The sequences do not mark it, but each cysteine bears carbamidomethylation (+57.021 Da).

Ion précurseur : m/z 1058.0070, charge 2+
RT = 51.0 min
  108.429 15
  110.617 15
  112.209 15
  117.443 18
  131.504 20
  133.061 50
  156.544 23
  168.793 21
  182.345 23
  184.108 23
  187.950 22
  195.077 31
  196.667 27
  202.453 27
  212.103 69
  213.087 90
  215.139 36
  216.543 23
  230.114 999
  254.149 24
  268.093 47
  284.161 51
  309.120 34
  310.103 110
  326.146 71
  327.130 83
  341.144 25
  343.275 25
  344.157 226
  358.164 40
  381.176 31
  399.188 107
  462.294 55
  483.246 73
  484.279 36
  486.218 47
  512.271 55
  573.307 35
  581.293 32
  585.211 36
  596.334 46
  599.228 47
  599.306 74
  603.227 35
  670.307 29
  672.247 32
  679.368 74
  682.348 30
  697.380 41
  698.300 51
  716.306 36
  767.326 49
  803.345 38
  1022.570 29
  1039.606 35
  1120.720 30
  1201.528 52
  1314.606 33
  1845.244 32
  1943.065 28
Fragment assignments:
m/z 133.061: y1 +N
m/z 230.114: y2 +P
m/z 344.157: y3 +N
m/z 358.164: b3 +IED
m/z 716.306: b7
m/z 803.345: b8 +S
m/z 1201.528: b12
m/z 1314.606: b13 +I
m/z 212.103: y2-H2O
m/z 213.087: y2-NH3
m/z 326.146: y3-H2O
m/z 327.130: y3-NH3
m/z 599.228: b6-H2O
m/z 698.300: b7-H2O
m/z 215.139: a2
m/z 284.161: internal-VSP
m/z 399.188: internal-PVSD
m/z 512.271: internal-PVSDI
m/z 599.306: internal-PVSDIS
Top candidate: IEDDGSVSPVSDISTLGVNPN
Conf.: high
Competing matches: none found
Matched intensity: 61% | Bond coverage: 8 of 20 | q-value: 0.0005 | Termini: one end was not made by the enzyme

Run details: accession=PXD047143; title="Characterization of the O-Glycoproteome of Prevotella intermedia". The sample material stems from Prevotella intermedia ATCC 25611 = DSM 20706. The sample: strain: ATCC 25611. Proteolysis: trypsin. The measurements were made on Orbitrap Fusion Lumos.